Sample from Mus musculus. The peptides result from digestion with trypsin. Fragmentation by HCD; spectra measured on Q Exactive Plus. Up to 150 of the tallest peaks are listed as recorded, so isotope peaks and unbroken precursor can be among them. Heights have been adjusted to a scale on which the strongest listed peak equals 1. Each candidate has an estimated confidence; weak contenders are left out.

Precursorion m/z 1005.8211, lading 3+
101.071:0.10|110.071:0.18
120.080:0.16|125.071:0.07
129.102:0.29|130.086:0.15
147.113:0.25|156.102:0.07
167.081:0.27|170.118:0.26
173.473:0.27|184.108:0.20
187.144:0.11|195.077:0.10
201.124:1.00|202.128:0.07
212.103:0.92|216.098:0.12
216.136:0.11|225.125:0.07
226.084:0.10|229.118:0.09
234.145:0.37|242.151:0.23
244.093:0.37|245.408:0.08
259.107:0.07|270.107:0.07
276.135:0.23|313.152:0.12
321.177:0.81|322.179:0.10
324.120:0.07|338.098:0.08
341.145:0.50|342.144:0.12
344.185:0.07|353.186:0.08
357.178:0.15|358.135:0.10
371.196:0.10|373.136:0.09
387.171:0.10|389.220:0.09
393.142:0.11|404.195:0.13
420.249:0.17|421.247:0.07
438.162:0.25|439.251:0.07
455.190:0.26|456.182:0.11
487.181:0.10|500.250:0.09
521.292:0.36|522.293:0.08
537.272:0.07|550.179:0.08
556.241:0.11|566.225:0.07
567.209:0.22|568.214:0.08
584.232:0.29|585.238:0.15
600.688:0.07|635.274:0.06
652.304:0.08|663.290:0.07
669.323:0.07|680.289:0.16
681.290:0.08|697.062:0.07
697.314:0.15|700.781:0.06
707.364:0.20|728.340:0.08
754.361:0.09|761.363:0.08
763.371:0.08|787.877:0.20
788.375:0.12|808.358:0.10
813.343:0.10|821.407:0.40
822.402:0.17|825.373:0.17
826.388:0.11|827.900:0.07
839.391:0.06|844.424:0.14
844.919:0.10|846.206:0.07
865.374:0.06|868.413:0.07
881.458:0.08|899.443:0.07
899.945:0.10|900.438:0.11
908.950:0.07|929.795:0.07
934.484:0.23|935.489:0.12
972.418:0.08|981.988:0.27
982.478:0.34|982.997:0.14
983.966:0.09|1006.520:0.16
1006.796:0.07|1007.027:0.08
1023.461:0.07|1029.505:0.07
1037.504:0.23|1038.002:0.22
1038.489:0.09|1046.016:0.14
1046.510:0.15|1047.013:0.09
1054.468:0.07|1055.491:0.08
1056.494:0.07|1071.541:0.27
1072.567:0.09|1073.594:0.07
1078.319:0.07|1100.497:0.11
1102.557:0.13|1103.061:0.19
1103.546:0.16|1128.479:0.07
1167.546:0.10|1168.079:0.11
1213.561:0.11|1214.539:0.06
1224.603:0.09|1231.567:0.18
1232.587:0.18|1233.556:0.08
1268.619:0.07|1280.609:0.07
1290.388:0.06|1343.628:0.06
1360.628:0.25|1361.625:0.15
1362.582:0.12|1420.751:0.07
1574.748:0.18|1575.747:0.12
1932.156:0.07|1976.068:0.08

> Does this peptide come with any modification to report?
The answer is yes: hydroxyisobutyrylation on K13 and carbamidomethylation on C15.

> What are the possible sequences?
{"DIPNENELQFQIK(+86.04)EC(+57.02)HLNADTVSSK": 0.90}

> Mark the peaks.
- 147.11: y1 +K
- 234.15: y2 +S
- 321.18: y3 +S
- 420.25: y4 +V
- 521.29: y5 +T
- 707.36: y7 +AD
- 821.41: y8 +N
- 934.48: y9 +L
- 1071.54: y10 +H
- 1231.57: y11 +C(+57.02)
- 1360.63: y12 +E
- 1574.75: y13 +K(+86.04)
- 787.88: y13^2
- 844.42: y14^2 +I
- 981.99: y16^2 +FQ
- 1046.02: y17^2 +Q
- 1102.56: y18^2 +L
- 229.12: b2 +DI
- 129.10: y1-18
- 130.09: y1-17
- 216.14: y2-18
- 1213.56: y11-18
- 1214.54: y11-17
- 899.44: y15-18^2
- 899.95: y15-17^2
- 1037.50: y17-17^2
- 201.12: a2
- 341.15: PNE internal
- 357.18: NEL internal
- 358.14: NEN internal
- 371.20: ELQ internal
- 373.14: ENE internal
- 389.22: LQF internal
- 404.20: QFQ internal
- 455.19: PNEN internal
- 487.18: NENE internal
- 584.23: PNENE internal
- 697.31: PNENEL internal
- 101.07: imm(Q)
- 110.07: imm(H)
- 120.08: imm(F)
- 202.13: a2 isotope
- 322.18: y3 isotope
- 522.29: y5 isotope
- 585.24: PNENE internal isotope
- 788.38: y13^2 isotope
- 844.92: y14^2 isotope
- 900.44: y15-17^2 isotope
- 935.49: y9 isotope
- 1038.00: y17-17^2 isotope
- 1046.51: y17^2 isotope
- 1047.01: y17^2 2nd isotope
- 1103.06: y18^2 isotope
- 1361.63: y12 isotope
- 1575.75: y13 isotope

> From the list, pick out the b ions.
b2.

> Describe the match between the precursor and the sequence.
The mass error is +4.1 ppm, as the calculated m/z is 1005.8170.